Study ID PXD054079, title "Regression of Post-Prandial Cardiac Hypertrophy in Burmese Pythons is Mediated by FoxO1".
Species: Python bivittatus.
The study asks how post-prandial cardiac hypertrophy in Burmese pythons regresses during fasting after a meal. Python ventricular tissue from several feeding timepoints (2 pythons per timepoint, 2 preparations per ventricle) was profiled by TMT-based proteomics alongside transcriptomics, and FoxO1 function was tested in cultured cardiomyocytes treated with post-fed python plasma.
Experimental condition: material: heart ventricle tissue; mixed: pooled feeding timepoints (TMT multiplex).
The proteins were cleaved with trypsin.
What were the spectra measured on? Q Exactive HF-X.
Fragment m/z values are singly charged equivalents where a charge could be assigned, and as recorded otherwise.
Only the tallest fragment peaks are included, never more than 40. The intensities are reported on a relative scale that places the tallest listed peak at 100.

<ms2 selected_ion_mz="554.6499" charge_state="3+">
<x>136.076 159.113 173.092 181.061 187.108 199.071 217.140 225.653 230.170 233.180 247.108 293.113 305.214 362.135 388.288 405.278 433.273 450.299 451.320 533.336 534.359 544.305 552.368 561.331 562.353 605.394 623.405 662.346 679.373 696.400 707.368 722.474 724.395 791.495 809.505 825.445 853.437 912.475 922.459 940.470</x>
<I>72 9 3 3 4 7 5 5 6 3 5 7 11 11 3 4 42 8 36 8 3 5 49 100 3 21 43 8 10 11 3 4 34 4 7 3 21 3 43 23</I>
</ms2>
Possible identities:
  (+304.21)-QQYESVATK(+304.21) | confident, 99%
Modified residues: a TMTpro tag on the N-terminus and a TMTpro tag on K9; Chemical formula: C61[13C]14H122N14[15N]4O23; Calculated mass: 1660.9281 Da; Error: -0.2 ppm; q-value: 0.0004; Protein match: Vimentin (VIM, A0A9F2NGZ5); Position in protein: 265-273; Observed mass: 1660.928 Da
Fragment ions: b2 561.331 | imm. Y 136.076 | y2 552.368 | b5-H2O 922.459 | y3 623.405 | b1 433.273 | y1 451.320 | b3 724.395 | b5 940.470 | y3-H2O 605.394 | b4 853.437 | a3 696.400 | whole tag 305.214 | internal-SV-CO 159.113 | a2 533.336 | internal-YE 293.113 | y5 809.505 | b2-NH3 544.305 | internal-SV 187.108 | y5-H2O 791.495 | a1 405.278 | y4 722.474 | y2-H2O 534.359 | a5 912.475 | b3-NH3 707.368 | a4 825.445 | internal-AT 173.092